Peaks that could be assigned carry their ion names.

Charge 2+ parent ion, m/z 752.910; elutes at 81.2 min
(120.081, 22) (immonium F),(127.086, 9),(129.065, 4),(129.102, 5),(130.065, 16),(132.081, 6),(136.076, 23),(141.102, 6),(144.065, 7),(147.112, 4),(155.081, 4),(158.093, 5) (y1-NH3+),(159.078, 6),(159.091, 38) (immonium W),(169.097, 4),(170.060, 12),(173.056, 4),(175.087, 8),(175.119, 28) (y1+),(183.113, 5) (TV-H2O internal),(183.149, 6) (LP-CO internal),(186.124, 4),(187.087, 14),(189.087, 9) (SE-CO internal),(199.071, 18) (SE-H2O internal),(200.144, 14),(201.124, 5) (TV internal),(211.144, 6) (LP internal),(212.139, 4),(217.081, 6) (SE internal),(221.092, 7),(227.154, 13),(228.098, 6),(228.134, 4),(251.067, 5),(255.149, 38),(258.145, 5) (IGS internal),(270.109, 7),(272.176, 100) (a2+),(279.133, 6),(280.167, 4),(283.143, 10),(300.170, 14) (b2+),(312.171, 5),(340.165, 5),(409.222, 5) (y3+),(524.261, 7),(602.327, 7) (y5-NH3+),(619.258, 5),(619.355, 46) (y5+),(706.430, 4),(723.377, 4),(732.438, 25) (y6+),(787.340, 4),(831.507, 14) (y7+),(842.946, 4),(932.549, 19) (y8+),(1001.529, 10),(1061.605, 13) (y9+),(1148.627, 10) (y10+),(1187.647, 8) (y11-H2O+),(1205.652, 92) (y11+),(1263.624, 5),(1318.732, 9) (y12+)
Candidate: WIGSETVLPISFR [good]; or WLGSETVIPLSFR [speculative]
Modifications: none | Calculated monoisotopic mass: 1503.8086 Da | Cleavages seen: 10 of 12 | Neutral mass: 1503.805 Da | Order not shown by the fragments: P9-I10, S11-F12

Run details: Proteolytic enzyme: trypsin.